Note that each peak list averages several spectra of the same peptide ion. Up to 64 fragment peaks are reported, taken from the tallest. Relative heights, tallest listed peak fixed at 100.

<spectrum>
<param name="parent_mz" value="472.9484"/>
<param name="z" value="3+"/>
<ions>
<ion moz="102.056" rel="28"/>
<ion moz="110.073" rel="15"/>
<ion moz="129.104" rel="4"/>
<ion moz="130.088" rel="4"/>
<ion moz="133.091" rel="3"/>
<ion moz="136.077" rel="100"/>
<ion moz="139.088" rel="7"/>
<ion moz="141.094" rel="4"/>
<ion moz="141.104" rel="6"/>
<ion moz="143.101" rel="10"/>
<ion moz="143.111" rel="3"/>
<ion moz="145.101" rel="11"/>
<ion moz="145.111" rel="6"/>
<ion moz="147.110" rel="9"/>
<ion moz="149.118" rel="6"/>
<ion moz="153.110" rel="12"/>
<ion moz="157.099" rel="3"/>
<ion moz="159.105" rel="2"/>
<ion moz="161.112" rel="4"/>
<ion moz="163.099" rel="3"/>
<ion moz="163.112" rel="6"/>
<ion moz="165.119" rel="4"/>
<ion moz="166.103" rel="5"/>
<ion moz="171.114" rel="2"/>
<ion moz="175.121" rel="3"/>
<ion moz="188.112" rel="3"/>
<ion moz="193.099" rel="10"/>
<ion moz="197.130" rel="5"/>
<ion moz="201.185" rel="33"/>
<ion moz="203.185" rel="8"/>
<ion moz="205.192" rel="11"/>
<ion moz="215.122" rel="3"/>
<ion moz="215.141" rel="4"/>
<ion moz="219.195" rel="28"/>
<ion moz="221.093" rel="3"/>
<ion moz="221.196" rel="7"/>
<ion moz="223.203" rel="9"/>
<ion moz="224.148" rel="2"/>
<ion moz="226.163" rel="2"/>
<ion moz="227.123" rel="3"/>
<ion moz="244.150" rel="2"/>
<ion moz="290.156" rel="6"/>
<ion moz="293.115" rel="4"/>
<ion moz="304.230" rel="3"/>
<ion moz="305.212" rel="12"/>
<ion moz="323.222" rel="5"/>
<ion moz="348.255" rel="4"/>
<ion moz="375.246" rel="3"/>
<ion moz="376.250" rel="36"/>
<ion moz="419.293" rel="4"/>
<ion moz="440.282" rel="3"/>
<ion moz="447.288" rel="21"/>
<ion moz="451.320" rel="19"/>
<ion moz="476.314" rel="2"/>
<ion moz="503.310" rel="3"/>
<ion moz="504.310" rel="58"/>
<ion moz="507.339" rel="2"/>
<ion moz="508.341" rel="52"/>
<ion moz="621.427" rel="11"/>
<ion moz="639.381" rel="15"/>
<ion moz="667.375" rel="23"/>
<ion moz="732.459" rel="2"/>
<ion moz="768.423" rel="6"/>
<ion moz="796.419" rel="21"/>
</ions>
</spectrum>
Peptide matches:
1) [+304.2054]-AAGYELGK[+304.2054], 99%
Modifications: an iTRAQ 8-plex tag on the N-terminus and an iTRAQ 8-plex tag on K8
Elemental formula: C50[13C]14H105N15[15N]2O18
Matched intensity: 62%
Residues the ladder does not order: none
Labelled peaks:
ion	m/z
imm E	102.056
imm Y	136.077
int. LG	171.114
int. GY-28	193.099
int. GY	221.093
y(1)^2+	226.163
int. YE	293.115
intact tag	305.212
a(1)	348.255
b(1)	376.250
a(2)	419.293
b(2)	447.288
y(1)	451.320
a(3)	476.314
b(3)	504.310
y(2)	508.341
y(3)	621.427
a(4)	639.381
b(4)	667.375
y(4)-18	732.459
a(5)	768.423
b(5)	796.419

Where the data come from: Taxon: Escherichia coli. The technique used to fragment the peptides was HCD.